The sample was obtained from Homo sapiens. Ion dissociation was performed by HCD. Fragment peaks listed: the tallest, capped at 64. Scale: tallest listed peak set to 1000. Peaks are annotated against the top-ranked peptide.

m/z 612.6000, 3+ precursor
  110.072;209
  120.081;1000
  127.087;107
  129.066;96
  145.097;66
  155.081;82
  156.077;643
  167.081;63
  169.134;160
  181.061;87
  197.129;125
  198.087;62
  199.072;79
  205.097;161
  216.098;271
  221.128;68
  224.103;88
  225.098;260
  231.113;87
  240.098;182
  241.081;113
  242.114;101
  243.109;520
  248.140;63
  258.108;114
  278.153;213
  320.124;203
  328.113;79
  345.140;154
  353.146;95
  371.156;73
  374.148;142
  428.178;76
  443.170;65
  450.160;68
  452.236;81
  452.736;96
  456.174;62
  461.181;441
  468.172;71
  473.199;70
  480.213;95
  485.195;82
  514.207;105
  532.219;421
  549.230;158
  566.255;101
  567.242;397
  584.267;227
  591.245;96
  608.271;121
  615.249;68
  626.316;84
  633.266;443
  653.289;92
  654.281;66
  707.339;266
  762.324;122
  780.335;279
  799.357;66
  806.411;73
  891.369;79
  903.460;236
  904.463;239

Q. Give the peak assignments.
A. {"y1": 156.077, "y2": 243.109, "y3": 374.148, "y4": 461.181, "y5": 532.219, "y6": 633.266, "y7": 780.335, "b2": 155.081, "b3": 242.114, "b4": 371.156, "b5": 485.195, "b6": 584.267, "b8": 799.357, "y2-H2O": 225.098, "y4-H2O": 443.170, "y5-H2O": 514.207, "y7-H2O": 762.324, "y8-NH3": 891.369, "b3-H2O": 224.103, "b4-H2O": 353.146, "b5-NH3": 468.172, "b6-H2O": 566.255, "b6-NH3": 567.242, "b7-H2O": 653.289, "a2": 127.087, "SQ-H2O internal": 198.087, "SQ internal": 216.098, "QE-H2O internal": 240.098, "QE internal": 258.108, "SQE internal": 345.140, "PSEN internal": 428.178, "SQEQ internal": 473.199, "Imm-H": 110.072, "Imm-F": 120.081}

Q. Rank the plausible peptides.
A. {"GPSENVSQEQFTASMSH": "near certain"}

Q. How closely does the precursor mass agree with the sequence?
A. Computed m/z 612.6003, giving -0.6 ppm error.

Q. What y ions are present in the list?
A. y1, y2, y3, y4, y5, y6 and y7.

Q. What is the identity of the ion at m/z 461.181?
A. m/z 461.181 is due to y4, that is, the last 4 residues (SMSH), charge 1+.